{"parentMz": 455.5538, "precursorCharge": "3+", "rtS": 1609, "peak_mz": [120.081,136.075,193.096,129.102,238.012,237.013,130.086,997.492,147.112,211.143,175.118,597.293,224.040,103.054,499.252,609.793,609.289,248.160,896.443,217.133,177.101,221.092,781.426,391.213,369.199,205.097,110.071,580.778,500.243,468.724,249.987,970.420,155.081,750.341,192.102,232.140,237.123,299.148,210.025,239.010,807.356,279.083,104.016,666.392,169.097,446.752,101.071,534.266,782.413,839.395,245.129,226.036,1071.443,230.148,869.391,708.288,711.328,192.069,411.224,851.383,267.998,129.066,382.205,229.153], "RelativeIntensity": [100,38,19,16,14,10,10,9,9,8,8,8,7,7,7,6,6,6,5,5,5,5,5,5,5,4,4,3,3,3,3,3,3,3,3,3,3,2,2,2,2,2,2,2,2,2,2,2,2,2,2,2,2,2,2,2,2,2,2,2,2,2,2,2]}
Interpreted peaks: 120.081 (Imm-F); 129.102 (y1-H2O); 130.086 (y1-NH3); 136.075 (Imm-Y); 147.112 (y1); 177.101 (a2); 193.096 (int GY-CO); 205.097 (b2); 221.092 (int GY); 230.148 (y2-H2O); 248.160 (y2); 382.205 (y6-H2O++); 391.213 (y6++); 411.224 (y3); 499.252 (y8++); 534.266 (int DRVY); 580.778 (y9++); 609.289 (y10++); 609.793 (y10++ isotope); 666.392 (y5); 781.426 (y6); 896.443 (y7); 997.492 (y8)
Plausible peptides:
1. FGYTDDRVYTK 99%
Modifications: none
Elemental formula: C62H89N15O20
Calculated monoisotopic mass: 1363.6408 Da
Error: -0.9 ppm
Share of listed intensity explained: 65%
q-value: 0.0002
Precursor neutral mass: 1363.640 Da
Residues the ladder does not order: R7-V8

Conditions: The digesting enzyme was trypsin. Data were collected on Q Exactive HF.